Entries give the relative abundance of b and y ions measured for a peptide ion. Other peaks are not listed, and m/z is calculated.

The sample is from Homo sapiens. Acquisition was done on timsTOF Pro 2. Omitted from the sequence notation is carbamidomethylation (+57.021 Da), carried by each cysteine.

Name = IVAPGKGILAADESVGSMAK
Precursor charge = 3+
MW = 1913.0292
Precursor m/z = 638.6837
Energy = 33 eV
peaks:
213.160 -- 3 b2
218.150 -- 9 y2
284.197 -- 12 b3
340.176 -- 16 y7++
349.190 -- 14 y3
368.739 -- 34 b8++
381.250 -- 23 b4
425.281 -- 8 b9++
436.222 -- 26 y4
462.211 -- 15 y9++
493.244 -- 81 y5
496.319 -- 14 b11++
533.248 -- 15 y11++
553.832 -- 25 b12++
566.366 -- 23 b6
592.312 -- 28 y6
618.353 -- 6 b13++
623.388 -- 13 b7
661.869 -- 21 b14++
679.344 -- 46 y7
736.472 -- 17 b8
738.890 -- 34 y15++
767.401 -- 9 y16++
808.387 -- 49 y8
815.927 -- 57 y17++
849.556 -- 9 b9
851.446 -- 100 y18++
900.980 -- 42 y19++
920.593 -- 24 b10
923.414 -- 32 y9
991.630 -- 11 b11
994.451 -- 44 y10
1065.488 -- 17 y11
1106.657 -- 12 b12
1178.572 -- 9 y12
1348.678 -- 20 y14
1533.794 -- 11 y16

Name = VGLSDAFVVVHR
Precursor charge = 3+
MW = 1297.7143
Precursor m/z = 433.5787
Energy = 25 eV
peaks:
312.178 -- 19 y2
411.246 -- 57 y3
414.248 -- 41 y7++
471.761 -- 24 y8++
510.315 -- 100 y4
515.277 -- 29 y9++
543.277 -- 20 b6
571.819 -- 25 y10++
600.330 -- 40 y11++
609.383 -- 51 y5
690.346 -- 33 b7
756.452 -- 35 y6
789.414 -- 9 b8
827.489 -- 48 y7
888.483 -- 15 b9
942.516 -- 28 y8
1029.548 -- 8 y9

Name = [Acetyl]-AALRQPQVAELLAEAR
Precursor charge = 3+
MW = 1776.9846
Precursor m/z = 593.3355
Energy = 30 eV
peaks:
246.156 -- 20 y2
280.164 -- 27 y5++
298.176 -- 15 b3
375.199 -- 19 y3
404.227 -- 26 b7++
446.236 -- 53 y4
453.761 -- 35 b8++
454.277 -- 20 b4
489.280 -- 28 b9++
553.801 -- 29 b10++
559.320 -- 72 y5
582.336 -- 44 b5
598.835 -- 25 y11++
610.343 -- 20 b11++
672.404 -- 36 y6
679.389 -- 9 b6
702.404 -- 3 b13++
740.915 -- 16 y13++
797.457 -- 17 y14++
801.446 -- 33 y7
802.444 -- 10 b15++
807.447 -- 100 b7
832.976 -- 14 y15++
872.484 -- 72 y8
906.516 -- 15 b8
971.552 -- 23 y9
977.553 -- 7 b9
1099.611 -- 6 y10
1106.595 -- 16 b10
1219.679 -- 15 b11

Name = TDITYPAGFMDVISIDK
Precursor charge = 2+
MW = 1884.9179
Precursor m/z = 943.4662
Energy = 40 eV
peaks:
217.082 -- 3 b2
330.166 -- 35 b3
375.224 -- 12 y3
431.214 -- 57 b4
462.256 -- 46 y4
575.340 -- 26 y5
594.277 -- 79 b5
674.408 -- 11 y6
691.330 -- 14 b6
762.367 -- 17 b7
789.435 -- 18 y7
819.388 -- 13 b8
920.476 -- 19 y8
966.457 -- 13 b9
1067.544 -- 6 y9
1124.566 -- 12 y10
1195.603 -- 28 y11
1212.524 -- 15 b11
1292.656 -- 100 y12
1311.593 -- 6 b12
1424.677 -- 19 b13
1455.719 -- 3 y13
1511.709 -- 6 b14
1556.766 -- 3 y14
1669.851 -- 3 y15

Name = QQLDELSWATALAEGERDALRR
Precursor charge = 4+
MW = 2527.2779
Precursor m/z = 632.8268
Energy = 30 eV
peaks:
643.352 -- 59 y11++
727.362 -- 86 b6
729.395 -- 95 y13++
764.913 -- 100 y14++
814.394 -- 72 b7
857.953 -- 60 y15++
901.469 -- 59 y16++
958.011 -- 94 y17++
1007.479 -- 76 b18++
1080.046 -- 49 y19++